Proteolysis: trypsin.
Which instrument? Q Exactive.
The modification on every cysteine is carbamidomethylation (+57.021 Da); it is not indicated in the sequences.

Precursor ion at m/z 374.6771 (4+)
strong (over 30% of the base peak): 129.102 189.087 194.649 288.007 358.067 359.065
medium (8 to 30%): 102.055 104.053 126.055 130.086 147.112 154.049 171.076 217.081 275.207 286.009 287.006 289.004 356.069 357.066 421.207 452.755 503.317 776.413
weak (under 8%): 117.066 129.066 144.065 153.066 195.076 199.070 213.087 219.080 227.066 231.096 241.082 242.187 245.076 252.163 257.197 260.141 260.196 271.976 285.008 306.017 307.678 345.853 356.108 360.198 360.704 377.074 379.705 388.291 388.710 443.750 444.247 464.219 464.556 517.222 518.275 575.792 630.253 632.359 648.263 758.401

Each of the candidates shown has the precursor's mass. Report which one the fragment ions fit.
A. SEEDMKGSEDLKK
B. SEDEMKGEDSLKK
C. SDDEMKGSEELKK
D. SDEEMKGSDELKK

Option: A; peptide: SEEDMKGSEDLKK. Count the b and y ions that match: 15 for A, 11 for B, 4 for C and 11 for D.

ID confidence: 99%
Peaks accounted for:
y1 +K	147.11
y2 +K	275.21
y3 +L	388.29
y3(2+)	194.65
y4 +D	503.32
y4(2+)	252.16
y5 +E	632.36
y6(2+) +S	360.20
y7 +G	776.41
y7(2+)	388.71
y8(2+) +K	452.76
y9(2+) +M	518.28
y9(3+)	345.85
y10(2+) +D	575.79
b2 +SE	217.08
y1-H2O	129.10
y1-NH3	130.09
y2-H2O	257.20
y5-H2O(2+)	307.68
y7-H2O	758.40
y7-H2O(2+)	379.71
y8-H2O(2+)	443.75
y8-NH3(2+)	444.25
b2-H2O	199.07
a2	189.09
E immonium	102.06
M immonium	104.05